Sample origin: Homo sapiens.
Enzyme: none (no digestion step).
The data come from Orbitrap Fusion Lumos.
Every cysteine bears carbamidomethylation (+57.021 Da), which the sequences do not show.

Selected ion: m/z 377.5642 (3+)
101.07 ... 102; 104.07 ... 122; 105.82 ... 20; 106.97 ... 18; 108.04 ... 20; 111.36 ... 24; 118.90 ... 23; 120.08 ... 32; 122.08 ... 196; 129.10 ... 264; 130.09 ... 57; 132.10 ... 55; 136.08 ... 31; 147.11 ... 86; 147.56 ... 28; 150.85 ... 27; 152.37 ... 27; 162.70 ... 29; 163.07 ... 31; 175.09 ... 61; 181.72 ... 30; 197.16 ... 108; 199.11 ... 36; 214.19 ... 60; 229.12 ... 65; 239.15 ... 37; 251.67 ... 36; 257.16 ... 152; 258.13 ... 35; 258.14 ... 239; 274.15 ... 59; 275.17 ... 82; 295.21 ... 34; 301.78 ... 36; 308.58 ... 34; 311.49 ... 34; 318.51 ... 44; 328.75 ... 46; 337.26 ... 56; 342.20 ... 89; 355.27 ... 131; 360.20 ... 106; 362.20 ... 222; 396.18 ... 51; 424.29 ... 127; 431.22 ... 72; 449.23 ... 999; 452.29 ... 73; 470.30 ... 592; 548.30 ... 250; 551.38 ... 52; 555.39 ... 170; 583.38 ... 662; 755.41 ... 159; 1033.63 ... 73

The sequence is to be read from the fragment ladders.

The precursor at m/z 377.5642 with charge 3+ has a neutral mass of 1129.671 Da.

y series (read from the C-terminus; start 19.018, water plus a proton):
y1 147.11: +128.09 = K
y2 275.17: +128.06 = Q
y3 362.20: +87.03 = S
y4 449.23: +87.03 = S
y5 548.30: +99.07 = V
From the end of the y ladder to the whole peptide (MH+): 582.38 = residues not identified by this step

b-ion ladder, read starting at the N-terminus, from a single proton (1.007):
b ion 355.27: +354.26 = residues not identified by this step
b ion 470.30: +115.03 = D
b ion 583.38: +113.08 = L/I

That gives [354.26 Da]DLVSSQK; these steps do not settle the rest. Mass does not tell L from I, so L stands for either.

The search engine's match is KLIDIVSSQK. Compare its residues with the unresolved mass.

354.26 Da is KLI, whose residues add up to 354.263.
Whole peptide: calculated 1129.671 Da, measured 1129.671.

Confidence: 0.99
Interpreted peaks: [(101.07, "Imm-Q"), (129.10, "y1-H2O"), (130.09, "y1-NH3"), (147.11, "y1"), (214.19, "a2"), (229.12, "int(ID)"), (257.16, "y2-H2O"), (258.14, "y2-NH3"), (275.17, "y2"), (337.26, "b3-H2O"), (342.20, "int(LID)"), (355.27, "b3"), (362.20, "y3"), (431.22, "y4-H2O"), (449.23, "y4"), (452.29, "b4-H2O"), (470.30, "b4"), (548.30, "y5"), (555.39, "a5"), (583.38, "b5")]